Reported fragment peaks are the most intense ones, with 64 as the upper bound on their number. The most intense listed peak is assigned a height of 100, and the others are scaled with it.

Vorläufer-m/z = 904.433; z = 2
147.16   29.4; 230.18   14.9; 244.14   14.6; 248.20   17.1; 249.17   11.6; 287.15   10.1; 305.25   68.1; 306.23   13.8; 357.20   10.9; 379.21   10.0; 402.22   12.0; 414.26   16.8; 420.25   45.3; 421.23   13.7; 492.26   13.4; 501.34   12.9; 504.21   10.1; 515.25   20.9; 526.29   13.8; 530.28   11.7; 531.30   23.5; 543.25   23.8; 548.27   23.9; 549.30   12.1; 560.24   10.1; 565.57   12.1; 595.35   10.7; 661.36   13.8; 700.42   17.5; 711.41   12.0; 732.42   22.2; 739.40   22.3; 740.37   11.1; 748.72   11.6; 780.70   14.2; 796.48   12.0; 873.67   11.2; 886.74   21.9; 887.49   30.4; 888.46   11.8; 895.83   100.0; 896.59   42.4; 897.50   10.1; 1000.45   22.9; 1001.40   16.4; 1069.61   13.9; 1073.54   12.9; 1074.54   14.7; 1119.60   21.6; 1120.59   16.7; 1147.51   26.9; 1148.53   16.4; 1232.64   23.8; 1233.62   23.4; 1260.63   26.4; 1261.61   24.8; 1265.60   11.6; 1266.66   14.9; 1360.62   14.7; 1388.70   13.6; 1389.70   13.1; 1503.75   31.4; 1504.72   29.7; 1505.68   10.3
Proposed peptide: QEREPVGTCFLQDGTK - near certain
Modified residues: none
Backbone bonds with an ion: 11 of 15
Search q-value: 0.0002
Source protein: Integrin alpha-V (Itgav, P43406)
Precursor neutral mass: 1806.851 Da
Residues the ladder does not order: Q1-R3, P5-V6, T8-C9
Fragment ions: 147.16 -> y1 | 248.20 -> y2 | 305.25 -> y3 | 420.25 -> y4 | 548.27 -> y5 | 661.36 -> y6 | 1069.61 -> y10 | 1265.60 -> y12 | 414.26 -> b3 | 543.25 -> b4 | 739.40 -> b6 | 796.48 -> b7 | 1000.45 -> b9 | 1147.51 -> b10 | 1260.63 -> b11 | 1388.70 -> b12 | 1503.75 -> b13 | 402.22 -> y4-H2O | 530.28 -> y5-H2O | 531.30 -> y5-NH3 | 526.29 -> b4-NH3 | 515.25 -> a4 | 711.41 -> a6 | 1119.60 -> a10 | 1232.64 -> a11 | 230.18 -> a2 or y2-H2O | 895.83 -> precursor-H2O++ | 421.23 -> y4 iso1 | 740.37 -> b6 iso1 | 1001.40 -> b9 iso1 | 1148.53 -> b10 iso1 | 1261.61 -> b11 iso1 | 1389.70 -> b12 iso1 | 1504.72 -> b13 iso1

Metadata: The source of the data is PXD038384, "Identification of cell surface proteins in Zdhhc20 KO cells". This one is from Mus musculus. Cell surface proteins biotinylated with Sulfo-NHS-SS-biotin and enriched, then digested; about 1 µg loaded on Evotips and separated on an Evosep One (15 cm column, 44 min) coupled to an Orbitrap Fusion Lumos, positive mode, with ion trap CID MS2. Digestion protease: trypsin. MS2 spectra: HCD, acquired on Orbitrap Fusion Lumos. Fragment tolerance: 0.5 m/z.